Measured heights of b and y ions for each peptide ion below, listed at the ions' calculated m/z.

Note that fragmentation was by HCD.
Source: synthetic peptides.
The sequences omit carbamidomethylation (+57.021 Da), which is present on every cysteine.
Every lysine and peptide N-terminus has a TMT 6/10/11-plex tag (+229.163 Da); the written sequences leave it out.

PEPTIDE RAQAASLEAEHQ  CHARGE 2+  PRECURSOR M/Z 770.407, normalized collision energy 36
147.076   21 = y1
284.135   97 = y2
386.271   11 = b1
407.740   7 = b6++
413.178   9 = y3
464.282   8 = b7++
484.215   15 = y4
528.804   68 = b8++
564.322   58 = b9++
613.258   6 = y5
628.843   91 = b10++
697.373   51 = b11++
727.441   7 = b5
814.473   5 = b6
927.557   12 = b7
1056.600   57 = b8
1127.637   22 = b9
1256.680   100 = b10

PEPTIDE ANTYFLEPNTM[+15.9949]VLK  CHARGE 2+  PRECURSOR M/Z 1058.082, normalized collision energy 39
301.207   46 = b1
376.276   100 = y1
415.250   49 = b2
489.360   67 = y2
516.298   73 = b3
588.428   26 = y3
679.361   100 = b4
826.430   95 = b5
939.514   57 = b6
1047.607   8 = y7
1068.556   79 = b7
1165.609   3 = b8
1279.652   2 = b9

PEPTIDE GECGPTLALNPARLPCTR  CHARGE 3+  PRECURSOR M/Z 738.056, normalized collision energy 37
175.119   100 = y1
276.167   17 = y2
287.192   33 = b1
485.766   50 = y8++
533.250   83 = y4
576.265   33 = b3
633.286   83 = b4
646.334   50 = y5
783.917   33 = b13++
790.440   33 = y14++
818.951   33 = y15++
831.387   83 = b6
898.967   50 = y16++
944.471   33 = b7
1015.508   67 = b8
1019.524   33 = b17++

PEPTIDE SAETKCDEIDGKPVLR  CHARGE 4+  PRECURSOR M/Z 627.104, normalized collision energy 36
175.119   32 = y1
317.202   4 = b1
388.239   2 = b2
449.805   100 = y6++
484.324   9 = y4
488.297   9 = b5++
517.282   9 = b3
563.861   11 = y8++
568.313   4 = b6++
618.330   4 = b4
625.826   36 = b7++
628.382   23 = y9++
663.712   9 = y13+++
674.698   28 = b12+++
685.896   2 = y10++
690.347   23 = b8++
706.726   2 = y14+++
707.048   4 = b13+++
730.405   6 = y15+++
740.071   15 = b14+++
746.890   4 = b9++
765.911   4 = y11++
777.766   30 = b15+++
804.403   57 = b10++
832.914   2 = b11++
898.604   4 = y6
1013.630   2 = y7

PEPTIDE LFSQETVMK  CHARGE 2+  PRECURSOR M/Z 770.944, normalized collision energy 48
343.254   100 = b1
376.276   56 = y1
490.323   42 = b2
507.316   29 = y2
577.355   24 = b3
606.385   14 = y3
705.413   23 = b4
707.432   5 = y4
834.456   20 = b5
935.504   10 = b6

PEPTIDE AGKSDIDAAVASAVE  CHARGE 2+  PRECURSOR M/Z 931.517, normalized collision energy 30
148.060   4 = y1
247.129   13 = y2
301.207   2 = b1
318.166   2 = y3
405.198   3 = y4
476.235   3 = y5
573.332   60 = b7++
575.304   1 = y6
608.851   23 = b8++
644.369   90 = b9++
693.903   100 = b10++
729.422   89 = b11++
772.938   64 = b12++
808.456   41 = b13++
857.991   26 = b14++
917.546   5 = b5
1030.630   1 = b6
1145.657   4 = b7
1216.694   2 = b8
1287.731   4 = b9
1386.799   2 = b10
1457.836   1 = b11